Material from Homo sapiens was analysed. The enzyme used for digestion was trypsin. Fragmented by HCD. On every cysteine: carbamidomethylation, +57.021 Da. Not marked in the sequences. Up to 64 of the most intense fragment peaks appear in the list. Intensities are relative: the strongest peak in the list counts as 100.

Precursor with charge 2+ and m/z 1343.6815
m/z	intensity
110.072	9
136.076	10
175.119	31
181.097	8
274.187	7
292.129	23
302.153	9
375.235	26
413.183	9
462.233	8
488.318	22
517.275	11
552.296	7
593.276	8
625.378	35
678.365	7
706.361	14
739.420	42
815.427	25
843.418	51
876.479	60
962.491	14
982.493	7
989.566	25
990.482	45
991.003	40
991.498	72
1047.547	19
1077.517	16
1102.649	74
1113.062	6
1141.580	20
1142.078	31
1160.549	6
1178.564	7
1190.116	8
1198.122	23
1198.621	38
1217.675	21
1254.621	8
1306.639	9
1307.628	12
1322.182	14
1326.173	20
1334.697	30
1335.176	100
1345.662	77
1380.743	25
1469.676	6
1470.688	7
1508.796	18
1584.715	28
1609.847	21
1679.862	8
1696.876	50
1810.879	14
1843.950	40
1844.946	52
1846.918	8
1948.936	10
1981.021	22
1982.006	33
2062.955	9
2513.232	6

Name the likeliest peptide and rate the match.
YQLGMLHFSTQYDLLHNHLTVR (99%)

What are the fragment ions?
  1335.176 prec-NH3 2+
  1102.649 y9
  991.498 y16 2+ iso1
  876.479 y7
  1844.946 y15 iso1
  843.418 b7
  1696.876 y14
  990.482 b8
  739.420 y6
  991.003 y16 2+
  1843.950 y15
  1198.621 y20 2+ iso1
  625.378 y5
  175.119 y1
  1142.078 y19 2+ iso1
  1584.715 b13
  375.235 y3
  989.566 y8
  815.427 a7
  1380.743 y11
  1198.122 y20 2+
  292.129 b2
  488.318 y4
  1981.021 y16
  1217.675 y10
  1609.847 y13
  1141.580 y19 2+
  1047.547 y17 2+
  1508.796 y12
  1077.517 b9
  706.361 b6
  1810.879 b15
  962.491 a8
  136.076 imm. Y
  110.072 imm. H
  302.153 internal LGM
  1679.862 y14-NH3
  462.233 b4
  593.276 b5
  1470.688 b12 iso1
  274.187 y2
  678.365 a6
  982.493 y16-NH3 2+
  1178.564 b10
  1113.062 y18 2+
  1469.676 b12
  1160.549 b10-H2O

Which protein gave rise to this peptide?
Synaptotagmin-17 (SYT17, Q9BSW7), residues 183 to 204.

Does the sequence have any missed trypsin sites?
Missed cleavages: none.

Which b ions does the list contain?
b2, b4, b5, b6, b7, b8, b9, b10, b12, b13 and b15.

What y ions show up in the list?
y1, y2, y3, y4, y5, y6, y7, y8, y9, y10, y11, y12, y13, y14, y15, y16, y17, y18, y19 and y20.